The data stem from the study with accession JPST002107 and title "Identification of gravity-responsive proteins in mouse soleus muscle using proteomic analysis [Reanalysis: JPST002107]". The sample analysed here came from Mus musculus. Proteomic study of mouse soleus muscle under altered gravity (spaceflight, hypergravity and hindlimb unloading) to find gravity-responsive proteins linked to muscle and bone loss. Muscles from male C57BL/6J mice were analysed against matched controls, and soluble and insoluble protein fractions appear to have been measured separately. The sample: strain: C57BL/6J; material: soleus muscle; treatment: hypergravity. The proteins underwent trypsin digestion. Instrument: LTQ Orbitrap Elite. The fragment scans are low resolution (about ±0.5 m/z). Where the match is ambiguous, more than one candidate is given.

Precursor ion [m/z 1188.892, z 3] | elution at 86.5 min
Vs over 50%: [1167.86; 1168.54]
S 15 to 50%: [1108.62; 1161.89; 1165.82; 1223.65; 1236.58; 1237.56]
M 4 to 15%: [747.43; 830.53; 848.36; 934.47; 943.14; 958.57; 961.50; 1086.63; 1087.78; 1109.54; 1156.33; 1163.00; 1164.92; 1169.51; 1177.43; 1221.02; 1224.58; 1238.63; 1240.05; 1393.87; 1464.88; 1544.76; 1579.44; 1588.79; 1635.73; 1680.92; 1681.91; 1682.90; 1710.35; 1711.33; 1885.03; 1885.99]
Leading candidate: (cam)-FRC(cam)PETLFQPSFIGM(ox)ESAGIHETTYNSIMK (speculative); (cam)-FRC(cam)PETLFQP(ox)SFIGMESAGIHETTYNSIMK (speculative)
Observed mass: 3563.654 Da
Fragment matches (first sequence):
b(5) 747.43
b(6)-H2O 830.53
b(6) 848.36
b(7) 961.50
b(8) 1108.62
b(8) iso1 1109.54
y(21)-H2O 2+ 1156.33
y(10) 1223.65
y(10) iso1 1224.58
b(9) 1236.58
b(9) iso1 1237.56
b(21) 2+ 1240.05
y(12) 1393.87
y(13) 1464.88
y(15) or b(13) 1680.92